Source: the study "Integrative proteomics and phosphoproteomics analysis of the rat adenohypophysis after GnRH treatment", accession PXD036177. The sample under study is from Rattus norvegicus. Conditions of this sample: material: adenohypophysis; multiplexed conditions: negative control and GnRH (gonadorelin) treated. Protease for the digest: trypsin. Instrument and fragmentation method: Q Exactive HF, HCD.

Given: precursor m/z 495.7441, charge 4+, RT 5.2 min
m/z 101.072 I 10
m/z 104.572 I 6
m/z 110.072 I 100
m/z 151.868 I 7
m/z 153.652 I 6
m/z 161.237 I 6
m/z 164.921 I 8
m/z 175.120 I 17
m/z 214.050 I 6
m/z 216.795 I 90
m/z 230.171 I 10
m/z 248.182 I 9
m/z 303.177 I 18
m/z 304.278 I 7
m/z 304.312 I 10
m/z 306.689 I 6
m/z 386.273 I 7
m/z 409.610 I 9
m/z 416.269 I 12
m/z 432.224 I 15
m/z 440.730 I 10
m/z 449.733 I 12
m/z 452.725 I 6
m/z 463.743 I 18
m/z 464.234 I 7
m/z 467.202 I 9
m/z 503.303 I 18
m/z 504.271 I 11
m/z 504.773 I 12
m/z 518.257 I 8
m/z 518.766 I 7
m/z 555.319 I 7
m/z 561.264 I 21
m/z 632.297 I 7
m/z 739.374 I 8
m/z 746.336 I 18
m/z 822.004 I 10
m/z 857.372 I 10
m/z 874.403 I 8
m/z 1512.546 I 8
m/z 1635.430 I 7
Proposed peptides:
- [TMT6plex]-SVSHGSNHAQNAEEQR	0.99
Mods: a TMT 6/10/11-plex tag on the N-terminus; Theoretical neutral mass: 1978.9408 Da; Backbone bonds with an ion: 11 of 15; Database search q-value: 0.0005; Residues whose order the peaks leave open: S1-V2, H4-N7
Labelled peaks:
m/z 101.072 I 10 [immonium Q]
m/z 104.572 I 6 [none]
m/z 110.072 I 100 [immonium H]
m/z 151.868 I 7 [none]
m/z 153.652 I 6 [none]
m/z 161.237 I 6 [none]
m/z 164.921 I 8 [none]
m/z 175.120 I 17 [y1]
m/z 214.050 I 6 [none]
m/z 216.795 I 90 [none]
m/z 230.171 I 10 [cleaved tag]
m/z 248.182 I 9 [none]
m/z 303.177 I 18 [y2]
m/z 304.278 I 7 [none]
m/z 304.312 I 10 [none]
m/z 306.689 I 6 [none]
m/z 386.273 I 7 [none]
m/z 409.610 I 9 [none]
m/z 416.269 I 12 [b2]
m/z 432.224 I 15 [y3]
m/z 440.730 I 10 [b7-18(2+)]
m/z 449.733 I 12 [b7(2+)]
m/z 452.725 I 6 [none]
m/z 463.743 I 18 [none]
m/z 464.234 I 7 [none]
m/z 467.202 I 9 [none]
m/z 503.303 I 18 [b3]
m/z 504.271 I 11 [none]
m/z 504.773 I 12 [none]
m/z 518.257 I 8 [b8(2+)]
m/z 518.766 I 7 [none]
m/z 555.319 I 7 [none]
m/z 561.264 I 21 [y4]
m/z 632.297 I 7 [y5]
m/z 739.374 I 8 [none]
m/z 746.336 I 18 [y6]
m/z 822.004 I 10 [none]
m/z 857.372 I 10 [y7-17]
m/z 874.403 I 8 [y7]
m/z 1512.546 I 8 [none]
m/z 1635.430 I 7 [none]